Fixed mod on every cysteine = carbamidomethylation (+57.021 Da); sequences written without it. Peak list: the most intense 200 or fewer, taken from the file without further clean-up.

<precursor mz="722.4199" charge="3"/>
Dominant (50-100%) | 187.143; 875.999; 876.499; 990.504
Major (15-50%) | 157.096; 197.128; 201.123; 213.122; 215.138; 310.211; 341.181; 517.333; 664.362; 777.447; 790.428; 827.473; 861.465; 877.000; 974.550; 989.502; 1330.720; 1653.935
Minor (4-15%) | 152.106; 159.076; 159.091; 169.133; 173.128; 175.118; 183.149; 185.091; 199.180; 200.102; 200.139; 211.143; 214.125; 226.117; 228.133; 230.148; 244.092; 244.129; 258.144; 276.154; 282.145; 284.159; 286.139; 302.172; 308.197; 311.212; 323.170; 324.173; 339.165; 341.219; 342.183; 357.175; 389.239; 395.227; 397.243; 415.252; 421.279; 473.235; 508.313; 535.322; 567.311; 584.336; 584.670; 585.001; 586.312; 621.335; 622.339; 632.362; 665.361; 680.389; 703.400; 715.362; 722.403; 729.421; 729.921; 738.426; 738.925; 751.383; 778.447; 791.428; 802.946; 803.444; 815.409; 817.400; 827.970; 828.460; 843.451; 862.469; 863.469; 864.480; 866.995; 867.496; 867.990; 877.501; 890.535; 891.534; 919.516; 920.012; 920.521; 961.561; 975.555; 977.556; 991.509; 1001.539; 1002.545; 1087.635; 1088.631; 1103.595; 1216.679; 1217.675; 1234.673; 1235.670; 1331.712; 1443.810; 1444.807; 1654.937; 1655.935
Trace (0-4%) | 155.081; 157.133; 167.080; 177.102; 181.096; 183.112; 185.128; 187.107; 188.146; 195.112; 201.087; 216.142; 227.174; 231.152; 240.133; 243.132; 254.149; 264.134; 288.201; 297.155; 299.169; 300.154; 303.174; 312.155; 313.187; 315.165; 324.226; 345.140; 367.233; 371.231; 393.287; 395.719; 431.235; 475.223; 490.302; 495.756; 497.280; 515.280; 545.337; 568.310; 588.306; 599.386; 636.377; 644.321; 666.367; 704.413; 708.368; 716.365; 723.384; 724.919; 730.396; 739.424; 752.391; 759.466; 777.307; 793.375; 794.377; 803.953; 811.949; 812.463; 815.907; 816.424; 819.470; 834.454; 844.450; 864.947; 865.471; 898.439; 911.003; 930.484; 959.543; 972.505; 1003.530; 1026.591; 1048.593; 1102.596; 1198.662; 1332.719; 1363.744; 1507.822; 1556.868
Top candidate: LTISPPLLNELIASADKLEK, near certain, 99%
Molecular formula: C98H169N23O31
Calculated monoisotopic mass: 2164.2355 Da
Error: +1.1 ppm
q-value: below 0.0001
Source protein: Transaldolase (PTTT1_LOCUS7228, A0A8J9X1Q8)
Neutral mass: 2164.238 Da
Interpreted peaks:
157.096,SP-CO internal
157.133,IA-CO internal
159.076,AS internal
167.080,SP-H2O internal
173.128,IS-CO internal
183.112,IS-H2O internal
183.149,PL-CO internal
185.091,SP internal
185.128,IA internal
187.143,a2
188.146,a2 isotope
195.112,PP internal
197.128,b2-H2O
199.180,LL-CO internal
200.139,LN-CO internal
201.123,IS internal
211.143,PL internal
215.138,b2
216.142,b2 isotope
227.174,LL internal
228.133,LN internal
243.132,EL internal
244.092,NE internal
244.129,DK internal
258.144,y2-H2O
264.134,SPP-H2O internal
276.154,y2
282.145,SPP internal
284.159,TIS-H2O internal
302.172,TIS internal
303.174,TIS internal isotope
308.197,PPL internal
310.211,b3-H2O
311.212,b3-H2O isotope
315.165,ADK internal
324.226,PLL internal
339.165,LNE-H2O internal
341.219,LLN internal
345.140,ASAD internal
357.175,LNE internal
371.231,y3-H2O
389.239,y3
395.227,ISPP internal
395.719,y7 2+
397.243,b4-H2O
415.252,b4
421.279,PPLL internal
431.235,y8 2+
517.333,y4
535.322,y10-H2O 2+
567.311,PLLNE internal
568.310,PLLNE internal isotope
632.362,y5
664.362,PPLLNE internal
665.361,PPLLNE internal isotope
666.367,PPLLNE internal 2nd isotope
703.400,y6
790.428,y7
791.428,y7 isotope
827.473,y15 2+
827.970,y15 2+ isotope
843.451,y8-H2O
844.450,y8-H2O isotope
861.465,y8
862.469,y8 isotope
863.469,y8 2nd isotope
866.995,y16-H2O 2+
867.496,y16-NH3 2+
867.990,y16-NH3 2+ isotope
875.999,y16 2+
876.499,y16 2+ isotope
877.000,y16 2+ 2nd isotope
877.501,y16 2+ 3rd isotope
911.003,y17-NH3 2+
919.516,y17 2+
920.012,y17 2+ isotope
920.521,y17 2+ 2nd isotope
974.550,y9
975.555,y9 isotope
1026.591,y19 2+
1087.635,y10
1088.631,y10 isotope
1198.662,y11-H2O
1216.679,y11
1217.675,y11 isotope
1330.720,y12
1443.810,y13
1444.807,y13 isotope
1653.935,y15
1654.937,y15 isotope
1655.935,y15 2nd isotope

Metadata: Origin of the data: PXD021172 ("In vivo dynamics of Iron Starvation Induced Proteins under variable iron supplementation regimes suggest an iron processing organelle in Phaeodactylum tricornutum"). In terms of species, the sample is from Phaeodactylum tricornutum. Conditions of this sample: material: cells. The digestion used trypsin. Run on Q Exactive Plus.